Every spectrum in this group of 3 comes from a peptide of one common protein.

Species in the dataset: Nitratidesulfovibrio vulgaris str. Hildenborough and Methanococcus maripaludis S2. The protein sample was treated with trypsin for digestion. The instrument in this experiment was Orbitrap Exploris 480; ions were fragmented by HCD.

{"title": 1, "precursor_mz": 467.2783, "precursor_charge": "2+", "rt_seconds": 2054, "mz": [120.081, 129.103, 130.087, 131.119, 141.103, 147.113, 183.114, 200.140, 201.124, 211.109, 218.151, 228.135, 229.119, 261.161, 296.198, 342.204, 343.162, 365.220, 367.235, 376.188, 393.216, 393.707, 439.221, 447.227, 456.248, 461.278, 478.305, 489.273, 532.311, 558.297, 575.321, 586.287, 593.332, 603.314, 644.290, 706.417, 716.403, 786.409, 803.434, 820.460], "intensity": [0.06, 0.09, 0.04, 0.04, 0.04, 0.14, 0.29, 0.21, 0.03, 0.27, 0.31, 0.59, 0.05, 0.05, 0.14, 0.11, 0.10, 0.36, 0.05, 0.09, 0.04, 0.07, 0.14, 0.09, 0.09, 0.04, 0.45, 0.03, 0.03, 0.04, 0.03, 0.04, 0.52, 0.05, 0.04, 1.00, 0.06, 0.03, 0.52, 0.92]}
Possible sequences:
* LNLDLFAK	very high, 99%
What each peak is: 120.08 immonium F; 129.10 y1-H2O+; 130.09 y1-NH3+; 147.11 y1+; 200.14 a2+; 201.12 y2-NH3+; 211.11 b2-NH3+; 218.15 y2+; 228.14 b2+; 229.12 int LD; 261.16 int LF; 342.20 int LDL; 343.16 int NLD; 365.22 y3+; 376.19 int DLF; 439.22 b4-NH3+; 447.23 int DLFA; 456.25 b4+; 461.28 y4-NH3+; 478.31 y4+; 489.27 int LDLF; 575.32 y5-H2O+; 593.33 y5+; 706.42 y6+; 716.40 b6+; 803.43 y7-NH3+; 820.46 y7+

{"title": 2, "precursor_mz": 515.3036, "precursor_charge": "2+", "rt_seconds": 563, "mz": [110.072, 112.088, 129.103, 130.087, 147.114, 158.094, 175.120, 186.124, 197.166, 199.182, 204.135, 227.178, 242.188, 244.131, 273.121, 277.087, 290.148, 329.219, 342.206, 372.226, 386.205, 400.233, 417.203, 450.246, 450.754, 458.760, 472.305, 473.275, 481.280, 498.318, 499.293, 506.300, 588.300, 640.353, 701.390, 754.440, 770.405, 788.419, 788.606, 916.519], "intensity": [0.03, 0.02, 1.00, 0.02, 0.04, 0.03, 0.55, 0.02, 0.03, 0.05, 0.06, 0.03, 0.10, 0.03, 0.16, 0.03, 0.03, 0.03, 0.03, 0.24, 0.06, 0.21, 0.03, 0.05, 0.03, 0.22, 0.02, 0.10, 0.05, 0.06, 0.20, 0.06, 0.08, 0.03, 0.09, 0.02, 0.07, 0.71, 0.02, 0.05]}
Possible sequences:
* IKSLDTPAGK	very high, 99%
What each peak is: 129.10 y1-H2O+; 130.09 y1-NH3+; 147.11 y1+; 186.12 y2-H2O+; 204.14 y2+; 242.19 b2+; 329.22 b3+; 372.23 y4+; 386.21 y8-NH3++; 417.20 int SLDT; 450.25 y9-NH3++; 458.76 y9++; 473.28 y5+; 506.30 p-H2O++; 588.30 y6+; 701.39 y7+; 770.41 y8-H2O+; 788.42 y8+; 916.52 y9+

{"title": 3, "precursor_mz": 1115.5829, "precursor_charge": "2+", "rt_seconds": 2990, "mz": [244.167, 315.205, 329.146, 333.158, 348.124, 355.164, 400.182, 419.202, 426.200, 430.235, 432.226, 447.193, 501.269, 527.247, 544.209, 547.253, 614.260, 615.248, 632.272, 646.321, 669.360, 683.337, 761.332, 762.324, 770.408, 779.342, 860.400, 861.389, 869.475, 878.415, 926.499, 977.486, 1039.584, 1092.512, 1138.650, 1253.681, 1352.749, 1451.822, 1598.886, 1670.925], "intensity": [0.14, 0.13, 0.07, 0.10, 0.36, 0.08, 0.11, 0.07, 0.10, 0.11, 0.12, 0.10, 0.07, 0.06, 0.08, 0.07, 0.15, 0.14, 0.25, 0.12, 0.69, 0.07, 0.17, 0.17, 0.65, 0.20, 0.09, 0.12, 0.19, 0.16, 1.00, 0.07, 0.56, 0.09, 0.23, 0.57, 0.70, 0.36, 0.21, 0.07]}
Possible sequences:
* TMDVNAFVVDVLGVTPAADAPK	very high, 99%
What each peak is: 244.17 y2+; 315.21 y3+; 329.15 int DVN; 333.16 int NAF; 348.12 b3+; 355.16 int PAAD; 400.18 int DVNA; 426.20 int PAADA; 430.24 y4+; 432.23 int VNAF; 447.19 b4+; 501.27 y5+; 544.21 b5-NH3+; 614.26 b6-H2O+; 615.25 b6-NH3+; 632.27 b6+; 669.36 y7+; 761.33 b7-H2O+; 762.32 b7-NH3+; 770.41 y8+; 779.34 b7+; 860.40 b8-H2O+; 861.39 b8-NH3+; 869.48 y9+; 878.42 b8+; 926.50 y10+; 977.49 b9+; 1039.58 y11+; 1092.51 b10+; 1138.65 y12+; 1253.68 y13+; 1352.75 y14+; 1451.82 y15+; 1598.89 y16+

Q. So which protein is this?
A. Glycolate oxidase iron-sulfur subunit (DVU_3028, Q726S8, Nitratidesulfovibrio vulgaris).

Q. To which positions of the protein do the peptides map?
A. IKSLDTPAGK (165-174), LNLDLFAK (237-244), TMDVNAFVVDVLGVTPAADAPK (287-308).

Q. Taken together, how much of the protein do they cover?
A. Together they cover 40 out of 422 residues (9%).